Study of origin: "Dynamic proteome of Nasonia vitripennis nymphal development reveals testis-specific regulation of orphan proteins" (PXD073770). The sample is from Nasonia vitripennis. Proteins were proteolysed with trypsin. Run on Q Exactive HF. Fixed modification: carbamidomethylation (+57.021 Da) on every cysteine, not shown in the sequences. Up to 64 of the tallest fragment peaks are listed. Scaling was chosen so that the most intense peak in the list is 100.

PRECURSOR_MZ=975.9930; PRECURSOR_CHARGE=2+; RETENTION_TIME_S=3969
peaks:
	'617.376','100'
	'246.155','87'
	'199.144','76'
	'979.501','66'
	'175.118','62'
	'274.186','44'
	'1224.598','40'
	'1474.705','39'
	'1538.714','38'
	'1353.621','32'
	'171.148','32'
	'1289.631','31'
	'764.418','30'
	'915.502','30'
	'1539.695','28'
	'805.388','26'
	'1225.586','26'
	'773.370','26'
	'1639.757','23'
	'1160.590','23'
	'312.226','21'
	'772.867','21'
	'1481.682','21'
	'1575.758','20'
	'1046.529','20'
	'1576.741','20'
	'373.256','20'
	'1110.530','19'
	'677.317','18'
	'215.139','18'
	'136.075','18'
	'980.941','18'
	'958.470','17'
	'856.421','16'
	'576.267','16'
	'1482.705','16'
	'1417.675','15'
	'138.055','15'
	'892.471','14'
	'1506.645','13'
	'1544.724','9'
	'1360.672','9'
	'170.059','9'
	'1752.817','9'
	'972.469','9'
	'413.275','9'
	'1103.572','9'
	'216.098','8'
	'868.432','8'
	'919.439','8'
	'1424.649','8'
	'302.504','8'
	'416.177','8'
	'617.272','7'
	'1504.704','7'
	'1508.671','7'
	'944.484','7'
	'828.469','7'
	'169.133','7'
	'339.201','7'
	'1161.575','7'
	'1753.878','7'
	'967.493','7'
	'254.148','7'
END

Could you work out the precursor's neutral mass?
A neutral mass of 1949.971 Da follows from (m/z − 1.00728) × 2.

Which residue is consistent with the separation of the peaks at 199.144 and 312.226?
For a gap of 113.082, the match is leucine or isoleucine (L/I), with residue mass 113.084.

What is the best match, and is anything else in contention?
VVLTGGAENMSQM(ox)PFVVR
Match confidence: 0.99

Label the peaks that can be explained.
171.15 -> a2+, 175.12 -> y1+, 199.14 -> b2+, 215.14 -> internal LT, 216.10 -> internal SQ, 274.19 -> y2+, 312.23 -> b3+, 373.26 -> y3+, 413.28 -> b4+, 617.38 -> y5+, 677.32 -> y11++, 764.42 -> y6+, 828.47 -> y7-CH4SO+, 892.47 -> y7+, 915.50 -> y8-CH4SO+, 944.48 -> a10+, 972.47 -> b10+, 979.50 -> y8+, 1110.53 -> y9+, 1160.59 -> y10-CH4SO+, 1224.60 -> y10+, 1289.63 -> y11-CH4SO+, 1353.62 -> y11+, 1360.67 -> y12-CH4SO+, 1424.65 -> y12+, 1474.71 -> y14-CH4SO+, 1481.68 -> y13+, 1538.71 -> y14+, 1575.76 -> y15-CH4SO+, 1639.76 -> y15+, 1752.82 -> y16+